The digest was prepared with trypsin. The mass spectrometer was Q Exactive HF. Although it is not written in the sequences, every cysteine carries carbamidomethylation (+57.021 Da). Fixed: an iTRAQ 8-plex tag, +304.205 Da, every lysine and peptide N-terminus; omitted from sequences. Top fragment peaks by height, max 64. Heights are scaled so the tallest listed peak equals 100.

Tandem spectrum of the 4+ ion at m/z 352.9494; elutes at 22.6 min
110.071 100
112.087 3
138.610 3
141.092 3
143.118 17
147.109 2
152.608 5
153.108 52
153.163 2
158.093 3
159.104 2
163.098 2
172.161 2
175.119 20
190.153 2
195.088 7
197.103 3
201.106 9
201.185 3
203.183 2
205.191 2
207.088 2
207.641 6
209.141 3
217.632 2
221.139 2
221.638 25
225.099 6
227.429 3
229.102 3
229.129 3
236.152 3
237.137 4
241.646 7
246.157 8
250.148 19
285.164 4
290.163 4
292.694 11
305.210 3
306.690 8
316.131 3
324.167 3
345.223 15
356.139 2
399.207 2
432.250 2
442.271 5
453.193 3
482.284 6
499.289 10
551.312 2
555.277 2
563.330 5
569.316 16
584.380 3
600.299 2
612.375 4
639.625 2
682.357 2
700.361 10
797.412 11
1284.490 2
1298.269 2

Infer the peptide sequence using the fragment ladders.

Converting the precursor at m/z 352.9494 (4+) to neutral mass gives 1407.768 Da.

The y ladder begins at 19.018 (water plus a proton) and is read from the C-terminus:
y1 175.119: +156.101 = R
y2 246.157: +71.038 = A
y3 345.223: +99.066 = V
y4 482.284: +137.061 = H
y5 569.316: +87.032 = S
y6 700.361: +131.045 = M
y7 797.412: +97.051 = P
How far from the last y ion to MH+? 611.36 = a gap (residues unknown)

b series (read from the N-terminus; start 1.007, a proton):
b1 442.271: +441.264 = H with the terminal +304.21
b2 499.289: +57.018 = G
b3 612.375: +113.086 = L/I

The peptide comes out as HGIPMSHVAR, calculated mass 1407.771 Da. Telling L from I takes more than these masses.

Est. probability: 99%
Fragment annotation:
175.119 → y1
246.157 → y2
345.223 → y3
482.284 → y4
241.646 → y4 2+
569.316 → y5
285.164 → y5 2+
700.361 → y6
797.412 → y7
399.207 → y7 2+
442.271 → b1
221.638 → b1 2+
499.289 → b2
250.148 → b2 2+
612.375 → b3
306.690 → b3 2+
158.093 → y1-NH3
229.129 → y2-NH3
551.312 → y5-H2O
682.357 → y6-H2O
584.380 → a3
197.103 → SH-CO internal
201.106 → PM-CO internal
207.088 → SH-H2O internal
225.099 → SH internal
229.102 → PM internal
316.131 → PMS internal
324.167 → SHV internal
356.139 → MSH internal
453.193 → PMSH internal
110.071 → Imm-H
112.087 → Imm-R-NH3